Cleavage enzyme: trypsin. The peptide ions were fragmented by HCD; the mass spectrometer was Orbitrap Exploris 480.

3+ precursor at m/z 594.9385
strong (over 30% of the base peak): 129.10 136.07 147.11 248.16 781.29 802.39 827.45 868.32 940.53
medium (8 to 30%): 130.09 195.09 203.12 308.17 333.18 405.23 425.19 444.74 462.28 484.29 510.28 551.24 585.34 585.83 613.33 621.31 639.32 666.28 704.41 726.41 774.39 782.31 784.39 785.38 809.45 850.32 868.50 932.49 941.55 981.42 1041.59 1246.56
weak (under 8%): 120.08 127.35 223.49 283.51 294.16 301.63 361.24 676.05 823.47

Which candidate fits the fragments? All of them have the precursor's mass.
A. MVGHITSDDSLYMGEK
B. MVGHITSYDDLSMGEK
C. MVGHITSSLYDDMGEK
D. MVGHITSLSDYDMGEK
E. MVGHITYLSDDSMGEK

(E)
The matched b and y ions number 4 for A, 5 for B, 4 for C, 4 for D and 10 for E.

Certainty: high, 99%
Peak assignments:
* 147.11 = y1
* 333.18 = y3
* 551.24 = y5
* 666.28 = y6
* 781.29 = y7
* 868.32 = y8
* 981.42 = y9
* 425.19 = b4
* 639.32 = b6
* 802.39 = b7
* 129.10 = y1-H2O
* 130.09 = y1-NH3
* 850.32 = y8-H2O
* 621.31 = b6-H2O
* 784.39 = b7-H2O
* 203.12 = a2
* 774.39 = a7
* 195.09 = GH internal
* 294.16 = VGH internal
* 308.17 = GHI internal
* 136.07 = immonium Y
Likely interfering peptide: RVLDELTLTK, charge 2, m/z 594.35; its peaks: y2 248.16, y3 361.24, b4 484.29, y6 704.41, b6 726.41, b9 1041.59